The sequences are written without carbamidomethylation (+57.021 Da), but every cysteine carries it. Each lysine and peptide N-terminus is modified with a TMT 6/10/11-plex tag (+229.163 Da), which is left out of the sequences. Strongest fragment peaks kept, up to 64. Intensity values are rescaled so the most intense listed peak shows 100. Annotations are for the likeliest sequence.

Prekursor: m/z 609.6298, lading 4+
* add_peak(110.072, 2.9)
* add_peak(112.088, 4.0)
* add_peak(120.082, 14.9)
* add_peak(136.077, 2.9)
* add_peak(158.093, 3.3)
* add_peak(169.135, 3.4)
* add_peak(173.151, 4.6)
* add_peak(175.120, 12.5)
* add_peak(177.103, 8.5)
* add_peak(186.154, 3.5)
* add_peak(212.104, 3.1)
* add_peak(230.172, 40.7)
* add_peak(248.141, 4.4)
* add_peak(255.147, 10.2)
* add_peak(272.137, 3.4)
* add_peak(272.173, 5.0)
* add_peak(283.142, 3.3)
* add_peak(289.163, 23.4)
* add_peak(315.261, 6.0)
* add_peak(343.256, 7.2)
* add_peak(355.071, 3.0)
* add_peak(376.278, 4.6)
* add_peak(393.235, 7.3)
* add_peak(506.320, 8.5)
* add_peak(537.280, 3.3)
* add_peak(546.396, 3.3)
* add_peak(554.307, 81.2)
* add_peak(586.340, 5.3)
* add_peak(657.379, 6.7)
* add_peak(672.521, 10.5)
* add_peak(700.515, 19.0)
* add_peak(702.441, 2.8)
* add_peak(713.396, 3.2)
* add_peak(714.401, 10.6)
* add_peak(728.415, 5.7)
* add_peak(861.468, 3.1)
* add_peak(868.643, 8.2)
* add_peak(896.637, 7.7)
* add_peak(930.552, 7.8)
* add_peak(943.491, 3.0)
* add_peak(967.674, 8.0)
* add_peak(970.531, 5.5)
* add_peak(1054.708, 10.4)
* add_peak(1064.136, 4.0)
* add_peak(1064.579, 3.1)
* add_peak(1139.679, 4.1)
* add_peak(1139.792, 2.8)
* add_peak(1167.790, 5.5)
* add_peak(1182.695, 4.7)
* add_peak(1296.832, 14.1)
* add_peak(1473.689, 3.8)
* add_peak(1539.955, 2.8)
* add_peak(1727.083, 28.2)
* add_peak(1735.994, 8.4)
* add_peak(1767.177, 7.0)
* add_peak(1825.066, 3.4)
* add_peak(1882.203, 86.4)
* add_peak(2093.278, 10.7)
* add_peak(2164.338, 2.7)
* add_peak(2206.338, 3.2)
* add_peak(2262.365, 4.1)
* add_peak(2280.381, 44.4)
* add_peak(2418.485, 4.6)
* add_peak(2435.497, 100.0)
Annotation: 112.088 Imm-R-NH3 | 158.093 y1-NH3 | 175.120 y1 | 212.104 int(PN) | 230.172 tag ion | 255.147 y2-NH3 | 272.173 y2 | 283.142 int(PNA) | 315.261 a1 | 343.256 b1 | 537.280 y5-NH3 | 554.307 y5 | 672.521 a2 | 700.515 b2 | 868.643 a4 | 896.637 b4 | 967.674 b5 | 1054.708 b6 | 1139.679 y8 | 1139.792 a7 | 1167.790 b7 | 1296.832 b8 | 1735.994 y14 | 1767.177 b10 | 1882.203 b11 | 2164.338 b14 | 2435.497 parent
Call: IKPVASLEIKDPNAPR
Estimated confidence: 0.99
Other contenders: -
PTMs: only the fixed ones
Monoisotopic mass: 2434.4880 Da
Cleavages seen: 11 of 15
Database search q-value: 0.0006
Source protein: Cytochrome c5 family protein (H16_A3614, Q0K5Q0)
Position in protein: 64-79
Measured neutral mass: 2434.490 Da

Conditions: The sample was obtained from Cupriavidus necator H16. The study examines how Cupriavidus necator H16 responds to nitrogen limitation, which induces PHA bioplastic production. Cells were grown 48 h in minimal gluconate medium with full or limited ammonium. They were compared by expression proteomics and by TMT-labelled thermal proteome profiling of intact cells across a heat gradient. Cells lysed in urea or heated over a 30–100 °C gradient then lysed; tryptic digestion, TMT-10plex labelling for thermal profiling; nano-LC C18, 300 min gradient; Q Exactive positive mode, top-12 DDA HCD; MaxQuant search. Sample conditions: strain: H16; material: cells. The digesting enzyme was trypsin. MS instrument: Q Exactive. Processing: isotope clusters collapsed and converted to charge 1; other peaks left as measured.